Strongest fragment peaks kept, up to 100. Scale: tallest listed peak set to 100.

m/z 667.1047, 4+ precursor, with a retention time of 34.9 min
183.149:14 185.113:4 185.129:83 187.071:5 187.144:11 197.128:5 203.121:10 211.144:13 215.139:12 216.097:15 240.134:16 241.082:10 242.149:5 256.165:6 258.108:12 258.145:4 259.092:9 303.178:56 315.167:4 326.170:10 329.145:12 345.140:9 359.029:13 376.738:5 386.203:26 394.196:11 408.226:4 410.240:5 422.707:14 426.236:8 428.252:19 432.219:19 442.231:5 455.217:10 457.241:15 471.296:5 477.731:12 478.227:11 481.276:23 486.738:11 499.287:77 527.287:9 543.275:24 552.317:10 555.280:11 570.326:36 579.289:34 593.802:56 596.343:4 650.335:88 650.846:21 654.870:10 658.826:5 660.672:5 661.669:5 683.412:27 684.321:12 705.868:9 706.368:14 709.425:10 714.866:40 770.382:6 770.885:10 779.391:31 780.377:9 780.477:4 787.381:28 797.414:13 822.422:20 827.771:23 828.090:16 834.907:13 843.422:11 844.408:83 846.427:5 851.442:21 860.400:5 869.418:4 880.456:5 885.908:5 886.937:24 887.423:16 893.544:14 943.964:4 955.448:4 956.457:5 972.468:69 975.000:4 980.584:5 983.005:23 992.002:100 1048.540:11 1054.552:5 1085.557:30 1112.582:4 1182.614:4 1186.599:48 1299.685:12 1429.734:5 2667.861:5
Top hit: IAAGEKIPLSQEEITLQGHAFE(cam)AR
Certainty: very weak, 30%
Other possibilities: none in contention
Identified fragments:
int IP-CO 183.15
b2 185.13
int GE 187.07
int IT-CO 187.14
int IT-H2O 197.13
int IP 211.14
int IT 215.14
int SQ 216.10
int EK-H2O 240.13
int EE-H2O 241.08
int LQ 242.15
b3 256.17
int QE 258.11
int EK 258.15
int EE 259.09
int GEK 315.17
int AAGE 329.15
int SQE 345.14
int AGEK 386.20
y6^2+ 394.20
y7^2+ 422.71
int PLSQ 426.24
int GEKI 428.25
y3 432.22
b5 442.23
y8-H2O^2+ 477.73
y8-NH3^2+ 478.23
y8^2+ 486.74
y9^2+ 543.28
b6-H2O 552.32
int PLSQE 555.28
b6 570.33
y4 579.29
y10^2+ 593.80
y5 650.34
y17^3+ 661.67
b7 683.41
int PLSQEE 684.32
y12-H2O^2+ 705.87
y12-H2O^2+ iso1 706.37
y12^2+ 714.87
y13-H2O^2+ 770.38
y13-NH3^2+ 770.89
y13^2+ 779.39
y6 787.38
y22^3+ 827.77
y14-NH3^2+ 834.91
y14^2+ 843.42
y7 844.41
y23^3+ 851.44
y15^2+ 886.94
b9 893.54
y8-NH3 955.45
y8-NH3 iso1 956.46
y8 972.47
b10 980.58
y17-H2O^2+ 983.01
y17^2+ 992.00
y18^2+ 1048.54
y9 1085.56
y19^2+ 1112.58
y10 1186.60
y11 1299.69

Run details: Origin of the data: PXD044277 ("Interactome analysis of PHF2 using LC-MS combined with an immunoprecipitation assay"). Species: Homo sapiens. Conditions of this sample: strain: HepG2; material: cells; genotype: overexpression of Flag/SBP-tagged PHF2; extract: streptavidin affinity pull-down; treatment: bait: Flag/SBP-PHF2. enzyme=trypsin. Spectra from Q Exactive, fragmentation method HCD.